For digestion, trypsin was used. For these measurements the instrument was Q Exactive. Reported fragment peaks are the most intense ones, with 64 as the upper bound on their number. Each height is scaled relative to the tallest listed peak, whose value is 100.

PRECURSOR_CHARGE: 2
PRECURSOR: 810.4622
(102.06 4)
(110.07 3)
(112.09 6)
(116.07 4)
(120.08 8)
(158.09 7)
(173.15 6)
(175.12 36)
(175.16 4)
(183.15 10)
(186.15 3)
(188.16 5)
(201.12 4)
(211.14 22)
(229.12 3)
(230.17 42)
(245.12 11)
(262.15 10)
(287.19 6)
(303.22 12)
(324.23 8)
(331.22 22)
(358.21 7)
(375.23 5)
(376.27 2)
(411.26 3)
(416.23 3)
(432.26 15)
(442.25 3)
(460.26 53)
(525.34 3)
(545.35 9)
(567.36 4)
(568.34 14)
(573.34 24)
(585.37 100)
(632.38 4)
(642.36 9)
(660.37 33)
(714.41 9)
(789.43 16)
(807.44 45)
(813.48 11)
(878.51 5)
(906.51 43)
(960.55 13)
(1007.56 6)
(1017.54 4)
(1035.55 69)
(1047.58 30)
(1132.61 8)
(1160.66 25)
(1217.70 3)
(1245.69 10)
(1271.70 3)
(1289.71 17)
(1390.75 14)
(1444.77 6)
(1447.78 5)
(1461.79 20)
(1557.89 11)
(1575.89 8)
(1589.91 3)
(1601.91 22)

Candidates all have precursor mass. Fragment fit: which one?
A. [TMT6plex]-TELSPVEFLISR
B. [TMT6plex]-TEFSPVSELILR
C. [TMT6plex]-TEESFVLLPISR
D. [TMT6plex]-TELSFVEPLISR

Best fit: D
In terms of matched b and y ions, the counts are 13 for A, 5 for B, 10 for C and 19 for D.

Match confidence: secure, 99%
Marked peaks: Imm-E at 102.06, Imm-R-NH3 at 112.09, Imm-F at 120.08, y_1-NH3 at 158.09, y_1 at 175.12, internal-PL-CO at 183.15, internal-LS at 201.12, internal-PL at 211.14, internal-VE at 229.12, whole tag at 230.17, y_2-NH3 at 245.12, y_2 at 262.15, a_1 at 303.22, internal-PLI at 324.23, b_1 at 331.22, y_3-NH3 at 358.21, y_3 at 375.23, internal-PLIS at 411.26, a_2 at 432.26, b_2-H2O at 442.25, b_2 at 460.26, a_3 at 545.35, y_5-H2O at 567.36, y_5-NH3 at 568.34, b_3 at 573.34, y_5 at 585.37, a_4 at 632.38, b_4-H2O at 642.36, b_4 at 660.37, y_6 at 714.41, b_5-H2O at 789.43, b_5 at 807.44, y_7 at 813.48, a_6 at 878.51, b_6 at 906.51, y_8 at 960.55, a_7 at 1007.56, b_7-H2O at 1017.54, b_7 at 1035.55, y_9 at 1047.58, b_8 at 1132.61, y_10 at 1160.66, a_9 at 1217.70, b_9 at 1245.69, y_11-H2O at 1271.70, y_11 at 1289.71